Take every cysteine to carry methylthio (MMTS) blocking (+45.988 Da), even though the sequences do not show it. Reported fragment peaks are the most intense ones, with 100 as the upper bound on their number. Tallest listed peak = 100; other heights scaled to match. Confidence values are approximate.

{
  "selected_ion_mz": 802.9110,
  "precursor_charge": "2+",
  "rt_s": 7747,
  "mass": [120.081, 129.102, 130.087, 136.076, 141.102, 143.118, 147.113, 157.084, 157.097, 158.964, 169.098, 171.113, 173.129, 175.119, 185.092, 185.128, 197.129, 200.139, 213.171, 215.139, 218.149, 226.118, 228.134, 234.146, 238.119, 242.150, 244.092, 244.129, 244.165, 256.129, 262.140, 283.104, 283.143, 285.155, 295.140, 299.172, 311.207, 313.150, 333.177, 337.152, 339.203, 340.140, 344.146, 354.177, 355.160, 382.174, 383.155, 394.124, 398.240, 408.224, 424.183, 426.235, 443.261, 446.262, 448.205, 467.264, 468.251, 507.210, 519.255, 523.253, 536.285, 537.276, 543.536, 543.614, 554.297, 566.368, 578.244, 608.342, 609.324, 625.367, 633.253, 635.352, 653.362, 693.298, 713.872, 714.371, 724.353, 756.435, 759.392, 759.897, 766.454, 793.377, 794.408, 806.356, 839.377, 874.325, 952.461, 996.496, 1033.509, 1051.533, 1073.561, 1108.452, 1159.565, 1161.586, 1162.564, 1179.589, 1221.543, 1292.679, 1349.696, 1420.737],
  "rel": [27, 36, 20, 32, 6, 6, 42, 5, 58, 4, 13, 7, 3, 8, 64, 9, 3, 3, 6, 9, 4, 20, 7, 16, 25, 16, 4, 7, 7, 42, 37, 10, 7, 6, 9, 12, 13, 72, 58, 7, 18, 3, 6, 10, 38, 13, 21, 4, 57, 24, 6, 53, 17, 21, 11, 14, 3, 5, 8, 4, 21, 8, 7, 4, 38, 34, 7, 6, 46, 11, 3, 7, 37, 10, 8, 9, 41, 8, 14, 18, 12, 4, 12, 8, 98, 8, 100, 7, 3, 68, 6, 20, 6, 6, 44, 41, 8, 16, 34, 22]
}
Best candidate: SPAGLQVLN(+0.98)DYLADK [0.99]
Formula: C71H113N17O25
Theoretical neutral mass: 1603.8094 Da
Error: -1.2 ppm
Bonds covered: 14 of 14
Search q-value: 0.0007
Order not fixed by the main ion series: none
Matched peaks: [(147.11, "y1"), (262.14, "y2"), (333.18, "y3"), (446.26, "y4"), (609.32, "y5"), (724.35, "y6"), (839.38, "y7"), (952.46, "y8"), (1051.53, "y9"), (1179.59, "y10"), (1292.68, "y11"), (1349.70, "y12"), (1420.74, "y13"), (759.39, "y14 2+"), (185.09, "b2"), (256.13, "b3"), (313.15, "b4"), (426.24, "b5"), (554.30, "b6"), (653.36, "b7"), (766.45, "b8"), (996.50, "b10"), (1159.57, "b11"), (129.10, "y1-H2O"), (130.09, "y1-NH3"), (244.13, "y2-H2O"), (1161.59, "y10-H2O"), (1162.56, "y10-NH3"), (238.12, "b3-H2O"), (295.14, "b4-H2O"), (408.22, "b5-H2O"), (536.29, "b6-H2O"), (635.35, "b7-H2O"), (157.10, "a2"), (228.13, "a3"), (285.16, "a4"), (398.24, "a5"), (625.37, "a7"), (141.10, "PA-CO internal"), (143.12, "GL-CO internal"), (169.10, "PA internal"), (171.11, "GL internal"), (185.13, "LA internal"), (226.12, "PAG internal"), (242.15, "LQ internal"), (299.17, "GLQ internal"), (339.20, "PAGL internal"), (344.15, "LN(+0.98)D internal"), (394.12, "N(+0.98)DY internal"), (467.26, "PAGLQ internal"), (507.21, "LN(+0.98)DY internal"), (136.08, "Imm-Y"), (759.90, "y14 2+ 13C")]

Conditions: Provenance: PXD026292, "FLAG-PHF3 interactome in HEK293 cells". Sample organism: Homo sapiens. Experimental condition: strain: HEK293T; material: cells (anti-FLAG immunoprecipitate); treatment: empty vector control; time: 48 h after transfection; extract: glycine eluate, trypsin digest. enzyme=trypsin. The fragmentation method was HCD, and the measurements were made on Q Exactive.